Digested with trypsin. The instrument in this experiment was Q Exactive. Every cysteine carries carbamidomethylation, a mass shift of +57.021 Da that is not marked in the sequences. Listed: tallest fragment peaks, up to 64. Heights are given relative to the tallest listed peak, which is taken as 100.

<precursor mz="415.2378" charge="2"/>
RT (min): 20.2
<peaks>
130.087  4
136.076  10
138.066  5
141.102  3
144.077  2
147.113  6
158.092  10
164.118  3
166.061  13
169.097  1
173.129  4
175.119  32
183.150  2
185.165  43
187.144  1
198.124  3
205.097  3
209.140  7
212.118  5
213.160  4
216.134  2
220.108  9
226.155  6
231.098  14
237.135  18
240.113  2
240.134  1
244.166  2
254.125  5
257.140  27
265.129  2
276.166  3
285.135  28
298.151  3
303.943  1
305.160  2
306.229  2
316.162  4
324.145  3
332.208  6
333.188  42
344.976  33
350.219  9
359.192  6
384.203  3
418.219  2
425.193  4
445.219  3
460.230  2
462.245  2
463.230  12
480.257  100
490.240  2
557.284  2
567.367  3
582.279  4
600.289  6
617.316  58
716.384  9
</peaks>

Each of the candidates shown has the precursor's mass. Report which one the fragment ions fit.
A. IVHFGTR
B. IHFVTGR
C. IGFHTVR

Option: A; peptide: IVHFGTR.

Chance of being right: 0.99
Fragment annotation: 158.092 y1-17; 175.119 y1; 185.165 a2; 205.097 int(FG); 209.140 int(VH-28); 213.160 b2; 237.135 int(VH); 257.140 int(HF-28); 276.166 y2; 285.135 int(HF); 316.162 y3-17; 332.208 b3-18; 333.188 y3; 350.219 b3; 384.203 int(VHF); 462.245 y4-18; 463.230 y4-17; 480.257 y4; 600.289 y5-17; 617.316 y5; 716.384 y6